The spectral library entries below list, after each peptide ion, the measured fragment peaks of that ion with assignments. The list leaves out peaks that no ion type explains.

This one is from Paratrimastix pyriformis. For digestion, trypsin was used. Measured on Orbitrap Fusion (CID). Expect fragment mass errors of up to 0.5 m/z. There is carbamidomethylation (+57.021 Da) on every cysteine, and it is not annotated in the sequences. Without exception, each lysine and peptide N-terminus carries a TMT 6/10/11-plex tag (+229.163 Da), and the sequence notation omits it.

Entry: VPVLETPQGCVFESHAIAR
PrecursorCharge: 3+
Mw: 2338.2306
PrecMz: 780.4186
peaks:
- [301.3, 450, "a1"]
- [327.8, 299, "y6++"]
- [329.3, 1449, "b1"]
- [359.3, 466, "y3"]
- [430.3, 913, "y4"]
- [465.8, 661, "y8++"]
- [515.3, 408, "y9++"]
- [525.4, 1367, "b3"]
- [567.1, 1469, "y5 or b9-H2O++"]
- [575.7, 1277, "b9++"]
- [595.3, 493, "y10++"]
- [623.8, 1080, "y11++"]
- [638.4, 1635, "b4"]
- [639.3, 301, "b4 M+1"]
- [654.3, 2136, "y6"]
- [727.4, 604, "y13-H2O++"]
- [736.4, 10000, "y13++"]
- [767.5, 3650, "b5"]
- [850.5, 651, "b6-H2O"]
- [868.6, 8555, "b6"]
- [869.7, 1056, "b6 M+1"]
- [930.6, 5078, "y8"]
- [946.6, 541, "b15-H2O++"]
- [955.5, 464, "b15++"]
- [982.2, 297, "b16-H2O++"]
- [991.0, 940, "b16++"]
- [997.1, 529, "y18-H2O++"]
- [1006.1, 3926, "y18++"]
- [1029.5, 1552, "y9"]
- [1030.6, 328, "y9 M+1"]
- [1047.7, 1719, "b17++"]
- [1083.2, 923, "b18++"]
- [1093.6, 805, "b8"]
- [1150.7, 402, "b9"]
- [1189.6, 694, "y10"]
- [1246.8, 1731, "y11"]
- [1247.9, 374, "y11 M+1"]
- [1310.8, 511, "b10"]
- [1374.8, 554, "y12"]
- [1409.8, 376, "b11"]
- [1471.8, 1224, "y13"]
Estimated confidence: firm

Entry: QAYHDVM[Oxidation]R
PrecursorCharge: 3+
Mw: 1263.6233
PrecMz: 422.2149
peaks:
- [136.2, 203, "Y immonium"]
- [337.3, 603, "y5++"]
- [365.3, 848, "b4++"]
- [401.1, 10000, "a2"]
- [404.3, 457, "y3-NH3"]
- [416.4, 899, "prec-H2O+++"]
- [429.3, 406, "b2"]
- [472.4, 634, "b6++"]
- [536.3, 927, "y4"]
- [537.3, 229, "y4 M+1"]
- [546.0, 218, "b7++"]
- [592.5, 1328, "b3"]
- [673.3, 229, "y5"]
Estimated confidence: good

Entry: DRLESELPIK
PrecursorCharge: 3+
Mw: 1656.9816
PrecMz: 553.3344
peaks:
- [293.7, 1506, "y3++"]
- [350.2, 1102, "y4++"]
- [372.3, 1238, "b4++"]
- [376.3, 9874, "y1"]
- [377.2, 2169, "y1 M+1"]
- [438.8, 10000, "y9+++"]
- [480.3, 5424, "b6++"]
- [489.4, 1617, "y2"]
- [522.9, 1805, "y7++"]
- [537.1, 5384, "b7++"]
- [585.3, 1503, "b8++"]
- [586.4, 9531, "y3"]
- [657.7, 9675, "y9++"]
- [699.5, 2572, "y4"]
Estimated confidence: firm

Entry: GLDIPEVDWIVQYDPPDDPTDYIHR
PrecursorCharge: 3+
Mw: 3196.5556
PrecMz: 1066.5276
peaks:
- [425.3, 1085, "y3"]
- [515.3, 870, "b3"]
- [588.4, 707, "y4"]
- [615.1, 382, "y10++"]
- [628.3, 1581, "b4 or b9++"]
- [663.7, 10000, "y11++"]
- [879.7, 317, "b13++"]
- [883.6, 200, "y7-H2O"]
- [901.4, 2380, "y7"]
- [902.5, 1304, "y7 M+1"]
- [953.5, 218, "b7"]
- [1016.6, 570, "y8"]
- [1017.6, 246, "y8 M+1"]
- [1131.7, 302, "y9"]
- [1228.7, 335, "y10"]
- [1254.8, 392, "b9"]
- [1305.8, 294, "b21++"]
- [1325.9, 1654, "y11"]
- [1326.8, 1523, "y11 M+1"]
- [1367.8, 274, "b10"]
- [1440.8, 390, "y12"]
- [1441.8, 248, "y12 M+1"]
- [1466.9, 221, "b11"]
- [1873.1, 1498, "b14"]
Estimated confidence: firm

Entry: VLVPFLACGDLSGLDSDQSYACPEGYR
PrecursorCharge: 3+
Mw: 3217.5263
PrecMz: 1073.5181
peaks:
- [442.4, 2178, "b2"]
- [541.4, 10000, "b3"]
- [621.3, 9761, "y5"]
- [781.3, 8350, "y6"]
- [785.4, 4270, "b5"]
- [831.1, 1849, "y14++"]
- [852.3, 4951, "y7"]
- [853.4, 3164, "y7 M+1"]
- [894.2, 2487, "b15++"]
- [898.5, 3486, "b6"]
- [959.7, 2461, "y17++"]
- [969.7, 3621, "b7"]
- [1015.6, 2888, "y8"]
- [1059.5, 2217, "b18++"]
- [1102.9, 3870, "b19++"]
- [1209.0, 2155, "y22-NH3++ or y22-H2O++"]
- [1220.0, 3596, "b21++"]
- [1414.9, 2727, "b11"]
- [1502.0, 4797, "b12"]
- [1523.2, 3149, "b26++"]
- [1547.6, 2588, "y13"]
Estimated confidence: firm

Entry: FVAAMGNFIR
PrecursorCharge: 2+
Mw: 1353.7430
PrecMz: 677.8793
peaks:
- [271.2, 509, "y2-NH3"]
- [288.3, 256, "y2"]
- [349.3, 2402, "a1"]
- [377.3, 6401, "b1"]
- [378.1, 311, "b1 M+1"]
- [418.3, 398, "y3-NH3"]
- [435.2, 416, "y3"]
- [448.4, 1550, "a2"]
- [476.3, 5005, "b2"]
- [519.3, 396, "a3"]
- [532.3, 624, "y4-NH3"]
- [547.3, 3887, "b3"]
- [549.2, 264, "y4"]
- [589.4, 253, "y5-NH3"]
- [606.3, 1832, "y5"]
- [618.3, 5234, "b4"]
- [619.5, 371, "b4 M+1"]
- [669.1, 4944, "prec-H2O++"]
- [737.3, 2131, "y6"]
- [749.4, 2795, "b5"]
- [806.4, 1478, "b6"]
- [808.5, 4421, "y7"]
- [879.6, 9463, "y8"]
- [892.6, 337, "a7"]
- [920.5, 3850, "b7"]
- [978.7, 10000, "y9"]
- [1039.6, 448, "a8"]
- [1067.6, 4297, "b8"]
- [1152.8, 270, "a9"]
- [1180.7, 2876, "b9"]
- [1181.7, 219, "b9 M+1"]
Estimated confidence: firm